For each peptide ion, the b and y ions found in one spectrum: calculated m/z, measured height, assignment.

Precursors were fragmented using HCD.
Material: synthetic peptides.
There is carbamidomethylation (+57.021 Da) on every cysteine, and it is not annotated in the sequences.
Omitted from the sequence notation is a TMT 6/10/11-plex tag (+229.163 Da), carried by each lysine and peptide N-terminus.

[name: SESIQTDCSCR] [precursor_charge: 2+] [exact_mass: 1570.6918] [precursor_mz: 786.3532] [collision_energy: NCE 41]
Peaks
(175.119 36) <y_1> | (317.202 19) <b_1>
(335.150 9) <y_2> | (422.182 10) <y_3>
(446.245 35) <b_2> | (533.277 62) <b_3>
(582.212 100) <y_4> | (646.361 42) <b_4>
(697.239 8) <y_5> | (774.419 32) <b_5>
(798.287 10) <y_6> | (875.467 5) <b_6>
(926.345 11) <y_7> | (990.494 30) <b_7>
(1039.430 8) <y_8> | (1126.462 19) <y_9>
(1150.525 3) <b_8> | (1255.504 7) <y_10>

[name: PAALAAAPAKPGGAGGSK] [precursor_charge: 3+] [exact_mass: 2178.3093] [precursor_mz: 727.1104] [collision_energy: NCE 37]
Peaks
(376.276 11) <y_1> | (398.260 27) <b_2>
(430.245 10) <y_8 2+> | (463.308 5) <y_2>
(469.297 42) <b_3> | (520.329 5) <y_3>
(577.351 16) <y_4> | (582.381 35) <b_4>
(608.874 17) <y_9 2+> | (644.393 2) <y_10 2+>
(648.388 7) <y_5> | (653.418 33) <b_5>
(660.924 89) <b_10 2+> | (692.919 65) <y_11 2+>
(705.409 9) <y_6> | (709.450 1) <b_11 2+>
(724.456 39) <b_6> | (728.438 25) <y_12 2+>
(737.961 4) <b_12 2+> | (762.431 10) <y_7>
(763.956 17) <y_13 2+> | (766.472 4) <b_13 2+>
(795.493 44) <b_7> | (799.475 22) <y_14 2+>
(801.990 4) <b_14 2+> | (830.501 2) <b_15 2+>
(856.017 12) <y_15 2+> | (859.484 100) <y_8>
(891.536 8) <y_16 2+> | (892.545 2) <b_8>
(902.528 2) <b_17 2+> | (927.054 3) <y_17 2+>
(963.582 3) <b_9> | (1216.741 3) <y_9>
(1287.779 1) <y_10> | (1320.840 2) <b_10>
(1384.831 10) <y_11> | (1455.868 2) <y_12>

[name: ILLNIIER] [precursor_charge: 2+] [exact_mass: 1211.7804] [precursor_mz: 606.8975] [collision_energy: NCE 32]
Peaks
(175.119 100) <y_1> | (343.254 72) <b_1>
(417.246 6) <y_3> | (456.338 29) <b_2>
(530.330 6) <y_4> | (569.422 26) <b_3>
(644.373 15) <y_5> | (683.465 66) <b_4>
(757.457 24) <y_6> | (796.549 56) <b_5>
(870.541 59) <y_7> | (909.633 26) <b_6>
(1038.676 34) <b_7>